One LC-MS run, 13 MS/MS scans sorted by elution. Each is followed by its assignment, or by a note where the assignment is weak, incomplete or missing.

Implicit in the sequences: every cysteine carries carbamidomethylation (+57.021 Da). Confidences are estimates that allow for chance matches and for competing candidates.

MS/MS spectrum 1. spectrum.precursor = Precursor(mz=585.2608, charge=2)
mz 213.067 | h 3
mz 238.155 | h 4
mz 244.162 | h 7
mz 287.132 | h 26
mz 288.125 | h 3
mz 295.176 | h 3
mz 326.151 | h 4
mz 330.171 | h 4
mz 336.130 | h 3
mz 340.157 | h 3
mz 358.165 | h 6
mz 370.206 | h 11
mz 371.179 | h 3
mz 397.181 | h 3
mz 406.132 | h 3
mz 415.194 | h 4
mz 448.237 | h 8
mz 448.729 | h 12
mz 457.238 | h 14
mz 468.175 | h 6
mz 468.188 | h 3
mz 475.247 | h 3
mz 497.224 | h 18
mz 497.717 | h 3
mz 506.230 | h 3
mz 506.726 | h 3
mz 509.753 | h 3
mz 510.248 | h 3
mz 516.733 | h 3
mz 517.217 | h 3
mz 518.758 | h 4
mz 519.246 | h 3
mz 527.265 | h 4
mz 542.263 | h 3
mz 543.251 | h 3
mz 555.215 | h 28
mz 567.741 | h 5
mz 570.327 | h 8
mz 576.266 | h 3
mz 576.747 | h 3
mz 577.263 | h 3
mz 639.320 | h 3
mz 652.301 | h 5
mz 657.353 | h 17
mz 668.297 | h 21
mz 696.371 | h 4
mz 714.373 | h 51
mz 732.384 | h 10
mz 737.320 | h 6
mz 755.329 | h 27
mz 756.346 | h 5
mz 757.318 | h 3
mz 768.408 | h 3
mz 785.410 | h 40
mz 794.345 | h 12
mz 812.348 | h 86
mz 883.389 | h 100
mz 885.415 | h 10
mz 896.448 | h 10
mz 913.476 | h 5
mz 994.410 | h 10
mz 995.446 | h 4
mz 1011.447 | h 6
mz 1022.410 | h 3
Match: TGQAGSLSGS[+79.9663]PK
Estimated confidence: 0.95
Peak labels:
mz,ion
244.16,y2
287.13,b3
340.16,b4-H2O
370.21,y4-H3PO4
397.18,b5-H2O
415.19,b5
457.24,y5-H3PO4
468.19,y4
497.22,y10-H2O++
497.72,y10-NH3++
506.23,y10++
555.22,y5
570.33,y6-H3PO4
576.27,precursor-H2O++
576.75,precursor-NH3++
657.35,y7-H3PO4
668.30,y6
714.37,y8-H3PO4
737.32,y7-H2O
755.33,y7
785.41,y9-H3PO4
794.35,y8-H2O
812.35,y8
883.39,y9
913.48,y10-H3PO4
994.41,y10-NH3
1011.45,y10

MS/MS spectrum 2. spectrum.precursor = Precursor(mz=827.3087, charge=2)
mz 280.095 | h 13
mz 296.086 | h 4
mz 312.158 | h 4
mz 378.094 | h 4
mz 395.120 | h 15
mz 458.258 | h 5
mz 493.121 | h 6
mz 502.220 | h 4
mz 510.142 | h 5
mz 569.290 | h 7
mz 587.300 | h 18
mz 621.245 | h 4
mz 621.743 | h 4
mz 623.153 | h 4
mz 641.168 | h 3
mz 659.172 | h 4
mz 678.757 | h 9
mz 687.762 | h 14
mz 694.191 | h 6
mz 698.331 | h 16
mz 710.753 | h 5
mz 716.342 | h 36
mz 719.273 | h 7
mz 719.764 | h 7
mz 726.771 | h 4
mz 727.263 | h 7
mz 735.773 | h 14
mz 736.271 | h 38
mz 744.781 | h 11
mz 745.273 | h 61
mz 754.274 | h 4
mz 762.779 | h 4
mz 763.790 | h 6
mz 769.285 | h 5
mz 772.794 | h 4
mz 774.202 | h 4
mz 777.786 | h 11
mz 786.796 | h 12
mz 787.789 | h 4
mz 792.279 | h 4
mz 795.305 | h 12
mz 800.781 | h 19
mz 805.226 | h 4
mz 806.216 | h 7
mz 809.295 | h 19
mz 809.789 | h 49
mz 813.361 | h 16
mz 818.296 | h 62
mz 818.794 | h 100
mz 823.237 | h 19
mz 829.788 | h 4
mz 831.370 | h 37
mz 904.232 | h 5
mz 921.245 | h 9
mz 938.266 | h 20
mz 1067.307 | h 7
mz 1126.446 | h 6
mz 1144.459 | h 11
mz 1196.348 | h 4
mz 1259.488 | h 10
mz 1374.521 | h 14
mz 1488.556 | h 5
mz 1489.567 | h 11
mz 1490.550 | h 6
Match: ESLKEEDES[-18.0106]DDDNM[+15.9949]
Estimated confidence: 0.70
Alternatives: ESLKEEDESD[-18.0106]DDNM[+15.9949] [0.15]
Peak labels (top candidate):
mz,ion
280.10,y2
312.16,b3-H2O
378.09,y3-NH3
395.12,y3
458.26,b4
493.12,y4-NH3
510.14,y4
569.29,b5-H2O
587.30,b5
621.25,b11-H2O++
621.74,b11-H2O++ isotope
678.76,b12-H2O++
687.76,b12++
694.19,y6
698.33,b6-H2O
710.75,y12-NH3++
716.34,b6
719.27,y12++
735.77,b13-H2O++
736.27,b13-NH3++
744.78,b13++
754.27,y13-NH3++
762.78,y13++
795.31,precursor-CH4SO++
805.23,y7-H2O
806.22,y7-NH3
813.36,b7-H2O
818.30,precursor-H2O++
818.79,precursor-NH3++
823.24,y7
831.37,b7
921.25,y8-NH3
938.27,y8
1067.31,y9
1126.45,b10-H2O
1144.46,b10
1196.35,y10
1259.49,b11
1374.52,b12
1488.56,b13

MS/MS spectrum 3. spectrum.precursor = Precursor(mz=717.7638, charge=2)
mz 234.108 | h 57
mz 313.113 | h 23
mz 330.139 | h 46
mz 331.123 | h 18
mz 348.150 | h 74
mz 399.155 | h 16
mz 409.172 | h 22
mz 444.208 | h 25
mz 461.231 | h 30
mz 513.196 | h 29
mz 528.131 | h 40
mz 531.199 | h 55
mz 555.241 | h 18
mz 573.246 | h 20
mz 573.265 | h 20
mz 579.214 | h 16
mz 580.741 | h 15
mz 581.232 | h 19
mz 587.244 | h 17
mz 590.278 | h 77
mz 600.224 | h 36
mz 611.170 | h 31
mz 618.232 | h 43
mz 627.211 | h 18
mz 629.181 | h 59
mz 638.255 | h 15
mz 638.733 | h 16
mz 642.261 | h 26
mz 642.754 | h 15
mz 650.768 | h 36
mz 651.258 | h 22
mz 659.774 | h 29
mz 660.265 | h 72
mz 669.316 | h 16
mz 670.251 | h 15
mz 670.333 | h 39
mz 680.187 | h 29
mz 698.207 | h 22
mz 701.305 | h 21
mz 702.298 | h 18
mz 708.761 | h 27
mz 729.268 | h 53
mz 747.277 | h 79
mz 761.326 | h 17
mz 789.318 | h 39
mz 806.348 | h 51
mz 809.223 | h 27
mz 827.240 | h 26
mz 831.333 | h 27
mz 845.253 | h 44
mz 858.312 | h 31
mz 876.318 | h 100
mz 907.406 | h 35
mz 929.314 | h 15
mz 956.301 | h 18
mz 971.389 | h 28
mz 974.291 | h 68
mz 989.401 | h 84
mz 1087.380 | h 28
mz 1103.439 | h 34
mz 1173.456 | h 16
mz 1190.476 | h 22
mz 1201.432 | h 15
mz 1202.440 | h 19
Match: S[+79.9663]ASSDTSEELNSQ
Estimated confidence: 0.60
Alternatives: SAS[+79.9663]SDTSEELNSQ [0.20]; SASS[+79.9663]DTSEELNSQ [0.15]
Peak labels (top candidate):
mz,ion
234.11,y2
330.14,y3-H2O
331.12,y3-NH3
348.15,y3
444.21,y4-NH3
461.23,y4
528.13,b5
531.20,b6-H3PO4
573.25,y5-NH3
590.28,y5
611.17,b6-H2O
618.23,b7-H3PO4
629.18,b6
698.21,b7-H2O
701.31,y6-H2O
702.30,y6-NH3
708.76,precursor-H2O++
747.28,b8-H3PO4
789.32,y7-NH3
806.35,y7
827.24,b8-H2O
845.25,b8
876.32,b9-H3PO4
907.41,y8
956.30,b9-H2O
974.29,b9
989.40,b10-H3PO4
1087.38,b10
1103.44,b11-H3PO4
1190.48,b12-H3PO4
1201.43,b11
1202.44,b11 isotope

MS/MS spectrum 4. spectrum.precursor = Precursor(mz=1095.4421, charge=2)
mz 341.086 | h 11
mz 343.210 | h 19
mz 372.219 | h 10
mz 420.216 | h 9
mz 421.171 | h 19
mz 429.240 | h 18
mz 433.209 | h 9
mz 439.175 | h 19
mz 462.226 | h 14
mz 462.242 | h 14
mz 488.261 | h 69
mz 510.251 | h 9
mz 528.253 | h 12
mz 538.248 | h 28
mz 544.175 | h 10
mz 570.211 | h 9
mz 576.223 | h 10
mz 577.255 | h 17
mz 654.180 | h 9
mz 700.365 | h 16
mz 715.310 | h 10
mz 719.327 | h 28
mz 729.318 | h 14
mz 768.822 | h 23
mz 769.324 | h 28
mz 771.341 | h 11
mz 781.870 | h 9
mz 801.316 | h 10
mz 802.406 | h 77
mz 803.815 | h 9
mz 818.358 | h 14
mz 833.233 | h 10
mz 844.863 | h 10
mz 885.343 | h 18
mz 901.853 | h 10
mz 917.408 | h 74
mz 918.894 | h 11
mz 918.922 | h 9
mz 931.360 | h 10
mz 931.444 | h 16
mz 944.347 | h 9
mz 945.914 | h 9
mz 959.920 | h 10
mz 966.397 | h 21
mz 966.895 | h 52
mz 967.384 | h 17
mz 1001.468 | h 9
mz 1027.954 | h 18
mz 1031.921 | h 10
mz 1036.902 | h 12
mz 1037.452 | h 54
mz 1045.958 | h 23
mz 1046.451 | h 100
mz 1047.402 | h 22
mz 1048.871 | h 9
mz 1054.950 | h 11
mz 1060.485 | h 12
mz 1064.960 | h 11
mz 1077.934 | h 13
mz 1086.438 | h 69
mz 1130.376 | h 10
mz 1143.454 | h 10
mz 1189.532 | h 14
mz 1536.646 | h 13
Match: EEPTVYS[+79.9663]DEEEPKDESAR
Estimated confidence: 0.99
Peak labels:
mz,ion
439.18,b4-H2O
462.23,y4
538.25,b5-H2O
577.26,y5
719.33,b6
768.82,y13-H3PO4++
769.32,y13-H3PO4++ isotope
802.41,y7
818.36,y14-H3PO4++
917.41,y16-H3PO4++
931.44,y8
966.40,y16++
1046.45,precursor-H3PO4++
1060.49,y9
1086.44,precursor-H2O++
1130.38,b9
1189.53,y10
1536.65,y13-H3PO4

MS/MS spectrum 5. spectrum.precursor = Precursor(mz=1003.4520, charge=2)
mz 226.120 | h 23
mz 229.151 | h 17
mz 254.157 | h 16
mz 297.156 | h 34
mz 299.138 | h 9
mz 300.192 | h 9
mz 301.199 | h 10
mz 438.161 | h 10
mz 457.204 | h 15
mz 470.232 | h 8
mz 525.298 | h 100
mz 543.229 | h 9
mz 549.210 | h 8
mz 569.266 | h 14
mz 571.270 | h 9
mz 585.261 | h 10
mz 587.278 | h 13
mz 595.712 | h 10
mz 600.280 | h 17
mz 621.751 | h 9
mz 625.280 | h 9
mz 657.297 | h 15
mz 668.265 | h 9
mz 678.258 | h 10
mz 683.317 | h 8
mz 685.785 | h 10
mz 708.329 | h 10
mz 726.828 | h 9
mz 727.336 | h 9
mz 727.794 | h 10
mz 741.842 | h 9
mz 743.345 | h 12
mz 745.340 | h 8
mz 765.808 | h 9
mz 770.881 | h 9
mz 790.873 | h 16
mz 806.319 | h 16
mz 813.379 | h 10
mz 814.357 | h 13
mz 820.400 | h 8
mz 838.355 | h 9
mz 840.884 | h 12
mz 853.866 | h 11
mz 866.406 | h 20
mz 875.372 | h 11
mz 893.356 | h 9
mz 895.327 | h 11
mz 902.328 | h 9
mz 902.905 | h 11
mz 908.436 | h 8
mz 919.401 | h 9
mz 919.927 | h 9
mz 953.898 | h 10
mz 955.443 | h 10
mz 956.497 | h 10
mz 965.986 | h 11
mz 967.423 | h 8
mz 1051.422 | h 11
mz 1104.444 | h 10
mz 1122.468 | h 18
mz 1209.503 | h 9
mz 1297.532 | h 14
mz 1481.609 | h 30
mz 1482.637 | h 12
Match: RPS[+79.9663]QEQSASASSGQPQAPL
Estimated confidence: 0.98
Peak labels:
mz,ion
229.15,y2
254.16,b2
297.16,internal PQA
300.19,y3
525.30,y5
549.21,b4
668.27,b13-H2O++
678.26,b5
708.33,b6-H3PO4
806.32,b6
853.87,b16++
866.41,b8-H3PO4
893.36,b7
1051.42,b9
1104.44,b10-H2O
1122.47,b10
1209.50,b11
1481.61,b14

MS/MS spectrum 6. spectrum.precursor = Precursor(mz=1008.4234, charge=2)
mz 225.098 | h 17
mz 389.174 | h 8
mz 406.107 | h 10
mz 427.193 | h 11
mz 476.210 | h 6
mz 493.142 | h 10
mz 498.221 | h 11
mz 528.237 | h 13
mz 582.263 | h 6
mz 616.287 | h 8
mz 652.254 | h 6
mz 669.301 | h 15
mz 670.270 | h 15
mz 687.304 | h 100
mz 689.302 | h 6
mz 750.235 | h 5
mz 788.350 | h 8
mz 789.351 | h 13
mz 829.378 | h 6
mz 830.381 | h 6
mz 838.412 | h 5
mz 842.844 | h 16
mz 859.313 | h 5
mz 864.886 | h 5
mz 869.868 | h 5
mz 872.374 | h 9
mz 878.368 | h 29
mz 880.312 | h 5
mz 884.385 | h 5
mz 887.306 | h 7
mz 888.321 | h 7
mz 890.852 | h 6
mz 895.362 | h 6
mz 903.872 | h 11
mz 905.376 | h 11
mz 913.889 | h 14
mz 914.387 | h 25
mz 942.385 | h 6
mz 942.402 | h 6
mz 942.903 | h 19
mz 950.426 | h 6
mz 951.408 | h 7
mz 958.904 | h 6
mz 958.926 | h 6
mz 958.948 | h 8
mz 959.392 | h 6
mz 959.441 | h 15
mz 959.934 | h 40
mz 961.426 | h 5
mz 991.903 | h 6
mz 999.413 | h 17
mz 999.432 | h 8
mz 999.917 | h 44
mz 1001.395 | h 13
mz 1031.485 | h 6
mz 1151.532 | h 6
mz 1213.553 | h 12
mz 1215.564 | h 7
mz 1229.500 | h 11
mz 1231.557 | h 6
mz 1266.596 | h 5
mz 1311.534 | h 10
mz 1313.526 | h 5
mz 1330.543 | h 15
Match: SHT[+79.9663]SEGAHLDITPNSGAAGN
Estimated confidence: 0.55
Alternatives: SHTS[+79.9663]EGAHLDITPNSGAAGN [0.35]
Peak labels (top candidate):
mz,ion
225.10,b2
389.17,y5
406.11,b3
427.19,internal PNSGA
476.21,y6
493.14,b4
616.29,b12-H3PO4++
669.30,y8-H2O
670.27,y8-NH3
687.30,y8
750.24,b7
788.35,y9
829.38,b17-H3PO4++
842.84,b16++
859.31,a8
864.89,b18-H3PO4++
869.87,b17-NH3++
878.37,b17++
887.31,b8
905.38,b18-NH3++
913.89,b18++
914.39,b18++ isotope
942.40,b19++
959.44,precursor-H3PO4++
999.41,precursor-H2O++
999.43,y11-NH3
999.92,precursor-NH3++
1231.56,b12-H3PO4
1266.60,y13
1311.53,b12-H2O

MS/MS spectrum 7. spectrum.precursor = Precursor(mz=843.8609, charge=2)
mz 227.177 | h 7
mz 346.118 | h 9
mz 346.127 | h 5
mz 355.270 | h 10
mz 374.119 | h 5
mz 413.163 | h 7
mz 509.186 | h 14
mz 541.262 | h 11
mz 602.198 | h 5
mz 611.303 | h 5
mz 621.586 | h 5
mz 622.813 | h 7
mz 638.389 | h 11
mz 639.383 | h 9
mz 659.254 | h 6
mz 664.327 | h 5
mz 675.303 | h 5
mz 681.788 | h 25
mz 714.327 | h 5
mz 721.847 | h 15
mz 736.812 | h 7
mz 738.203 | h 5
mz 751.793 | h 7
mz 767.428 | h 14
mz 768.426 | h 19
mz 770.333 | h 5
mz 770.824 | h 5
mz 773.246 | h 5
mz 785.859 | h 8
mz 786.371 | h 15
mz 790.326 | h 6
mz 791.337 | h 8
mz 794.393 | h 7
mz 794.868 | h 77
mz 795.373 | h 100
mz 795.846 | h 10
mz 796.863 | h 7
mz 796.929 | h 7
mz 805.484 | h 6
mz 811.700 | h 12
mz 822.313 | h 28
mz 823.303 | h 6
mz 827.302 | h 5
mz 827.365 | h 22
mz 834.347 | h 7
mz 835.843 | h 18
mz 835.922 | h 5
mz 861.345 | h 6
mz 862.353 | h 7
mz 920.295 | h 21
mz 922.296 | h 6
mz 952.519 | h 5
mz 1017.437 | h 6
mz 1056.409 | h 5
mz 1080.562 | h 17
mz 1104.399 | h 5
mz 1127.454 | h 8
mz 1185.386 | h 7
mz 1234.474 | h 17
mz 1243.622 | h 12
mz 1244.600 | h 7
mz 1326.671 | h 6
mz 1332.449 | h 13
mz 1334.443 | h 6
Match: LLKPGEEPSEYT[+79.9663]DE
Estimated confidence: 0.99
Peak labels:
mz,ion
227.18,b2
346.13,y3-H3PO4
355.27,b3
509.19,y4-H3PO4
638.39,b6
681.79,y12-H3PO4++
767.43,b7
770.33,b13++
794.87,precursor-H3PO4++
795.37,precursor-H3PO4++ isotope
822.31,y7-H3PO4
920.30,y7
1080.56,b10
1234.47,y11-H3PO4
1243.62,b11
1326.67,b12-H3PO4
1332.45,y11

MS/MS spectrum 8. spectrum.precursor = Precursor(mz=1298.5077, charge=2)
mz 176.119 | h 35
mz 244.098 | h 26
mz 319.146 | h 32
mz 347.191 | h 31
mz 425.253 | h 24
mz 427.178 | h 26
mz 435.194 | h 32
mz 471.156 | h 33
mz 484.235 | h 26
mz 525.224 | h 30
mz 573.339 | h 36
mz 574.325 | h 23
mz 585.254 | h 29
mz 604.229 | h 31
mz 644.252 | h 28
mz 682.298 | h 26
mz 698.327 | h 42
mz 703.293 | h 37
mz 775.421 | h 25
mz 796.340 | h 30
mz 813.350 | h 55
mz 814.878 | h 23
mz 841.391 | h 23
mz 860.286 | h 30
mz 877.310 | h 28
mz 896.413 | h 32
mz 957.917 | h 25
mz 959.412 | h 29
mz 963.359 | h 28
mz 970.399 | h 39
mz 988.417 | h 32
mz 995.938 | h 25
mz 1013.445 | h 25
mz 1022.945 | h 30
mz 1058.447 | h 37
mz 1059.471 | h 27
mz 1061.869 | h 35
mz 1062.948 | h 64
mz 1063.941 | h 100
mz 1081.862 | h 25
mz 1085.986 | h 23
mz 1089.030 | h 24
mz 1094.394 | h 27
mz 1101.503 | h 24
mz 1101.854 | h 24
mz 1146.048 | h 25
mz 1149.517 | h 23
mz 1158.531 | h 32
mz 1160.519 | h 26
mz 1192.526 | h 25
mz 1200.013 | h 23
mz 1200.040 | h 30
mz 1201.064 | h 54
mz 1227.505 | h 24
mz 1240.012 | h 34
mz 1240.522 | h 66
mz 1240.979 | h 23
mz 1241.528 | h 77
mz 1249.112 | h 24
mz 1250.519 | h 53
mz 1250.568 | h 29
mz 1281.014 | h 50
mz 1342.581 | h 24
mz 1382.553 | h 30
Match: HTGMASIDSSAPETTSDS[+79.9663]S[+79.9663]PTLSR picked at isotope +1
Estimated confidence: 0.25
Alternatives: HTGMASIDSSAPETTS[+79.9663]DSS[+79.9663]PTLSR picked at isotope +1 [0.20]; HTGMASIDSSAPET[+79.9663]TSDSS[+79.9663]PTLSR picked at isotope +1 [0.05]; HTGMASIDSSAPETT[+79.9663]SDSS[+79.9663]PTLSR picked at isotope +1 [0.05]
Peak labels (top candidate):
mz,ion
427.18,b4
573.34,y5
585.25,b6
698.33,b7
813.35,b8
1058.45,b11

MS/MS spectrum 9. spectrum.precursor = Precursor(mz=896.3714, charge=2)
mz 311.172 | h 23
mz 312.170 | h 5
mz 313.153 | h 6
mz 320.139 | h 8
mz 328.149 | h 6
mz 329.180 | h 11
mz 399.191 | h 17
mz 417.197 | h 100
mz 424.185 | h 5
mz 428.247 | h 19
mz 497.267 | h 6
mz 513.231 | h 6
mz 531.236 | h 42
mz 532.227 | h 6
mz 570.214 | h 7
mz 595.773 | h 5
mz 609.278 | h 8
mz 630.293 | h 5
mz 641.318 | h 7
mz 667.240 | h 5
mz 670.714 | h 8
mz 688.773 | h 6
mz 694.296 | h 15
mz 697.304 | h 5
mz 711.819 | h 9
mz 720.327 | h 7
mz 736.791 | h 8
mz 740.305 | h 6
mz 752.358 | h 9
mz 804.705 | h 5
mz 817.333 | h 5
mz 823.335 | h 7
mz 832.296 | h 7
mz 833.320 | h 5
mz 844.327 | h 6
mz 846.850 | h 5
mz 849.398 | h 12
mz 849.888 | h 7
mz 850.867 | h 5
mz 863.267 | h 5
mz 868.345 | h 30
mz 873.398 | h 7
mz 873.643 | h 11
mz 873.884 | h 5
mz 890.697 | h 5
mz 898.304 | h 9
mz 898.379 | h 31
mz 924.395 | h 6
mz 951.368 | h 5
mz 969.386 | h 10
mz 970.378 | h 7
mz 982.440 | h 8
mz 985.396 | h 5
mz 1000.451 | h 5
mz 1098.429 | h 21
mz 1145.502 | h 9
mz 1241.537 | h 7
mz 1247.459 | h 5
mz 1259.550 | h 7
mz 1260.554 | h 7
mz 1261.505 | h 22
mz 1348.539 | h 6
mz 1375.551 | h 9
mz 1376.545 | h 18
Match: ISQVSS[+79.9663]GETEYNPTEA
Estimated confidence: 0.60
Alternatives: ISQVS[+79.9663]SGETEYNPTEA [0.35]
Peak labels (top candidate):
mz,ion
311.17,b3-H2O
320.14,y3
328.15,internal PTE
329.18,b3
399.19,y4-H2O
417.20,y4
428.25,b4
497.27,b5-H2O
513.23,y5-H2O
531.24,y5
641.32,b7-H3PO4
694.30,y6
823.34,y7
868.35,b8
924.40,y8
951.37,b9-H2O
969.39,b9
1000.45,b10-H3PO4
1098.43,b10
1261.51,b11
1375.55,b12

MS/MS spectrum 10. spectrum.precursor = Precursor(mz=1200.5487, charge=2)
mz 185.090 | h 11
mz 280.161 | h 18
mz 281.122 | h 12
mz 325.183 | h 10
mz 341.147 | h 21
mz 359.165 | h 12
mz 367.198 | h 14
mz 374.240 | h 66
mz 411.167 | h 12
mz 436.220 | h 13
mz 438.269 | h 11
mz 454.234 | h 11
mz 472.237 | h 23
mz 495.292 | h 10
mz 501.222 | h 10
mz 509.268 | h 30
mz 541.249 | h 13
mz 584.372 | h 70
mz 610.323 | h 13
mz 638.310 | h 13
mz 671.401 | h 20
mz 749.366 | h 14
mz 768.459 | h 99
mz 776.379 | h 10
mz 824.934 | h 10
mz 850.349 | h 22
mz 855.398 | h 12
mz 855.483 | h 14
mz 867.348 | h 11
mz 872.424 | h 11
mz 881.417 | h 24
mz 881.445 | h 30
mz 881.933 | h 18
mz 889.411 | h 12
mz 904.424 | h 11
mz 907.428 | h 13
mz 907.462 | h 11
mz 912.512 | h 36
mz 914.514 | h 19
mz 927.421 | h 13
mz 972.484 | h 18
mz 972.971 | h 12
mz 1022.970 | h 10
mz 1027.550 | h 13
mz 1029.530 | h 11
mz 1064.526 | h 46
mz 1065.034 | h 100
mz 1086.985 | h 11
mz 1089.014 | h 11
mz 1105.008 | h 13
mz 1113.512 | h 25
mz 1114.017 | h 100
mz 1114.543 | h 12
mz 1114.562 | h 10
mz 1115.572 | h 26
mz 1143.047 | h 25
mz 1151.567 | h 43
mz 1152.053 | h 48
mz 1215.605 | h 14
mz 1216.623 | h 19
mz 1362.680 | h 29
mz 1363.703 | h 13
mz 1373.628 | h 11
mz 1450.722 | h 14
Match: SSPSIS[+79.9663]PNTSFTSDGSPSPLGGIK
Estimated confidence: 0.80
Alternatives: SSPSISPNTS[+79.9663]FTSDGSPSPLGGIK [0.10]; SSPSISPNT[+79.9663]SFTSDGSPSPLGGIK [0.05]
Peak labels (top candidate):
mz,ion
185.09,internal SP
325.18,internal PLGG
341.15,b4-H2O
374.24,y4
438.27,internal PLGGI
454.23,b5-H2O
472.24,b5
509.27,internal PSPLGG
541.25,b6-H3PO4
584.37,y6
638.31,b7-H3PO4
671.40,y7
768.46,y8
850.35,b8
855.48,y9
872.42,y18-H2O++
881.45,y18++
912.51,y10
972.48,y20-H3PO4++
1027.55,y11
1064.53,y22-H3PO4++
1065.03,y22-H3PO4++ isotope
1105.01,y22-NH3++
1113.51,y22++
1114.56,y12
1151.57,precursor-H3PO4++
1215.61,y13
1362.68,y14

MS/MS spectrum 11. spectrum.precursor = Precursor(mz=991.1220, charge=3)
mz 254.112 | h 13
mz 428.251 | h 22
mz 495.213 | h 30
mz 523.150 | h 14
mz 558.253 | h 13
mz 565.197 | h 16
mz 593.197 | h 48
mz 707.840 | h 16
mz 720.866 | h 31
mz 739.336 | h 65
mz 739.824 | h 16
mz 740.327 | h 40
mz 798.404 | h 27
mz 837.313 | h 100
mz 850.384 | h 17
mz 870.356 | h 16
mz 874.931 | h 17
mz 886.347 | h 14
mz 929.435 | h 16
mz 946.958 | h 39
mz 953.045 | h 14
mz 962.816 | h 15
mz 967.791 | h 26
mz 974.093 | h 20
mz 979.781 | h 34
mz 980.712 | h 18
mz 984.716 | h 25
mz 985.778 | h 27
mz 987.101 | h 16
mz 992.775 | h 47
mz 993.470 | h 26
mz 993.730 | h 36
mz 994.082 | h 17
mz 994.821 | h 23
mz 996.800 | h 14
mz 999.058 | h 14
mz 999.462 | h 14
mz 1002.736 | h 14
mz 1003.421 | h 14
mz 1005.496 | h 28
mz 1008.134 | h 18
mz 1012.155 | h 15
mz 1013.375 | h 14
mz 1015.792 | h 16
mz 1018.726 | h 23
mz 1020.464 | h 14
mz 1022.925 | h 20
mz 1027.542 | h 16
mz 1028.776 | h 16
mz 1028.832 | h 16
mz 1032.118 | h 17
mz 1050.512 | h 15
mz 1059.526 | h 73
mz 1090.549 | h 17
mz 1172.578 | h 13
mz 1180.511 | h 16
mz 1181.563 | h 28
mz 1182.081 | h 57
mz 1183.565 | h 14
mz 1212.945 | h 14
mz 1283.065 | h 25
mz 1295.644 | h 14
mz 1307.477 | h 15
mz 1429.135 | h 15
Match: none found

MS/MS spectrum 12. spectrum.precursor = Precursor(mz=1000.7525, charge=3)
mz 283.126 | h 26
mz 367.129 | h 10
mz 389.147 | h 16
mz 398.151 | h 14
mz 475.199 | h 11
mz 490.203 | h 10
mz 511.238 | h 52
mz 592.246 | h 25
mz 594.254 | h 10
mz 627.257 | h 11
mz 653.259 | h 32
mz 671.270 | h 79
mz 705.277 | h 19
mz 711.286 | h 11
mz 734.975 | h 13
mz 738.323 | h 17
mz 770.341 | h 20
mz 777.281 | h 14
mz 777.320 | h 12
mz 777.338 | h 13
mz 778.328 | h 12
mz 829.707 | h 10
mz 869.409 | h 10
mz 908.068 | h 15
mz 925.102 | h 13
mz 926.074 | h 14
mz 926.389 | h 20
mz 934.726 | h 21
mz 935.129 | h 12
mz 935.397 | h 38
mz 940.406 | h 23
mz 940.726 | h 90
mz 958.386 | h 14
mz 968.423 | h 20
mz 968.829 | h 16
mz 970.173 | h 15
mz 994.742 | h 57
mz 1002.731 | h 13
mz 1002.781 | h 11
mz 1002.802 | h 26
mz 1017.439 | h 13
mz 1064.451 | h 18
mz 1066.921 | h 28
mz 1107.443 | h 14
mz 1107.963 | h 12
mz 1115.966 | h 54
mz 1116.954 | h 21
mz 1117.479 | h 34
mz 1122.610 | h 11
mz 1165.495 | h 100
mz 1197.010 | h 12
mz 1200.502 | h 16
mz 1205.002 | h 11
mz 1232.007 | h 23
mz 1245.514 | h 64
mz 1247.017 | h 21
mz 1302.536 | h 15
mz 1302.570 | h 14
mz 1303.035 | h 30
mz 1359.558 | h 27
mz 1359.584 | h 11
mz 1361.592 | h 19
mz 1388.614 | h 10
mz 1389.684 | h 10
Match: AKS[+79.9663]PQPPVEEEDEHFDDTVVCLDTY
Estimated confidence: 0.90
Peak labels:
mz,ion
283.13,y2
389.15,internal CLD
398.15,y3
511.24,y4
592.25,b5
653.26,y5-H2O
671.27,y5
770.34,y6
869.41,y7
958.39,b16++
994.74,precursor-H2O+++
1017.44,b18-H3PO4++
1107.44,b19-NH3++
1107.96,y18++
1115.97,b19++
1165.50,b20++
1200.50,y10
1205.00,y20++
1245.51,b21++
1359.56,b23++

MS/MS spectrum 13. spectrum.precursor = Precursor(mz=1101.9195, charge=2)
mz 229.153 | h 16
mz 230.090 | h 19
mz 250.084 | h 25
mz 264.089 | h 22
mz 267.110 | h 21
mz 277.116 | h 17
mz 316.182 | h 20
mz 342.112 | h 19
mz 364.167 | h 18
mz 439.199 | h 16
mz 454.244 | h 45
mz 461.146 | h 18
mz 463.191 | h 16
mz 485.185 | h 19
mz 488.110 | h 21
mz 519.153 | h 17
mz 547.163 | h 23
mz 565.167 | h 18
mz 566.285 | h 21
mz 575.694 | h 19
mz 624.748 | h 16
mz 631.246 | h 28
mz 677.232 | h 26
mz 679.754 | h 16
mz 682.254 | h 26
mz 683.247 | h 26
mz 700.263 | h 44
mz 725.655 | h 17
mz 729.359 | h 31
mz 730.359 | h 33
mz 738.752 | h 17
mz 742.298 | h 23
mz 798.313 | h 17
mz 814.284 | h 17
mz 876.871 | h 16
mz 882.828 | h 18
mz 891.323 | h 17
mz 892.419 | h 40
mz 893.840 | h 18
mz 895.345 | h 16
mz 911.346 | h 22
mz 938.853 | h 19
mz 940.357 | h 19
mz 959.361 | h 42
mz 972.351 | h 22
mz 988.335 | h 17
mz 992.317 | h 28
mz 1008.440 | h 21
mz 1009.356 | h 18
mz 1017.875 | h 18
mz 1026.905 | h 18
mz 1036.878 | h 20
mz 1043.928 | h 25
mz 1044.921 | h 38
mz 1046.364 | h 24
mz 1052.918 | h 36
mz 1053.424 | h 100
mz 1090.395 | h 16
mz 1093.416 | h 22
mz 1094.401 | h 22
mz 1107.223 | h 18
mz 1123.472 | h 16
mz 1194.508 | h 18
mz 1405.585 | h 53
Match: GLNGCES[+79.9663]PDADDYFEHSPL
Estimated confidence: 0.80
Peak labels:
mz,ion
229.15,y2
316.18,y3
461.15,internal NGCE
485.19,b5-NH3
631.25,b6
700.26,b7-H3PO4
729.36,y6
892.42,y7
895.35,b16-H3PO4++
938.85,b17-H3PO4++
992.32,b9-H2O
1052.92,precursor-H3PO4++
1093.42,precursor-NH3++
1405.59,y12

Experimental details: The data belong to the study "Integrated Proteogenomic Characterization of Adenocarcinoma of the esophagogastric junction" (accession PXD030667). Origin (species): Homo sapiens. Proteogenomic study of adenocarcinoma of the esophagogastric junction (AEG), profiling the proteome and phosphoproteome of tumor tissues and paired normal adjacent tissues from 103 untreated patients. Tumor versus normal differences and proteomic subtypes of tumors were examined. Protein cleavage by trypsin. Instrument of acquisition: autoflex.